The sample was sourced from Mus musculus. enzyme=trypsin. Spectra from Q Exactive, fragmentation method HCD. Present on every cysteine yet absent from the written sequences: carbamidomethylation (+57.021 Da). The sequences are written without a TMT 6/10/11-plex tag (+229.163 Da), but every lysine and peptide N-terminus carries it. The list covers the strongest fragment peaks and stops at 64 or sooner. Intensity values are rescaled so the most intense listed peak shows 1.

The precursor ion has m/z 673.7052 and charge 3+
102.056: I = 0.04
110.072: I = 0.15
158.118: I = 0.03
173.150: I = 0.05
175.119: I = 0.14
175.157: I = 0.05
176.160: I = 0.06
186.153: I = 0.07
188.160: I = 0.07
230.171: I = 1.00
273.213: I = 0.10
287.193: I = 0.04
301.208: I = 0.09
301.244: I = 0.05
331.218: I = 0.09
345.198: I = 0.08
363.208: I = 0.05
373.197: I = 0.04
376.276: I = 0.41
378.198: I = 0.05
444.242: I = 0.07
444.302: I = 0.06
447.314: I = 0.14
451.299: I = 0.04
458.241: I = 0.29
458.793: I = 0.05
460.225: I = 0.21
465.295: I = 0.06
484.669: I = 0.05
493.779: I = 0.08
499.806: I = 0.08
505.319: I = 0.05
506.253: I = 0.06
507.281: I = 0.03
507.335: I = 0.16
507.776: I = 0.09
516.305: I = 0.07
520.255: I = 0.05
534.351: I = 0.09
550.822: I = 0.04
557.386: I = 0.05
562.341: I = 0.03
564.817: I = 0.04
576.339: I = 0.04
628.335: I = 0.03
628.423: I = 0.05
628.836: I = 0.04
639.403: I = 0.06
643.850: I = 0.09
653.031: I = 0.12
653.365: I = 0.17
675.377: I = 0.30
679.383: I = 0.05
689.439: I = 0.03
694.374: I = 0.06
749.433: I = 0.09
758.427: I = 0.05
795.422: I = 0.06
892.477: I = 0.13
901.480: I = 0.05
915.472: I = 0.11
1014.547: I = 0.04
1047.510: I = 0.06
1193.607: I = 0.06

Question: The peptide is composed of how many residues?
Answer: The peptide has 14 residues.

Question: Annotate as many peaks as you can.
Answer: cleaved tag (230.171) | y1 (376.276) | b6^2+ (458.241) | y2 (447.314) | y6 (892.477) | b6 (915.472) | a1 (331.218) | b7^2+ (507.776) | y3 (534.351) | y5 (795.422) | y4 (694.374) | b7 (1014.547) | E immonium (102.056)

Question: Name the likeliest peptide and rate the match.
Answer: ERDGVEVLPTCSAK [0.99]

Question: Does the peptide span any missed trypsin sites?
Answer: The count is 1, after R2.

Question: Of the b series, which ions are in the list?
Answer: b6 and b7.

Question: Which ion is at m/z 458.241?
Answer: The signal at m/z 458.241 is annotated b6^2+: the first 6 residues (ERDGVE), charge 2+.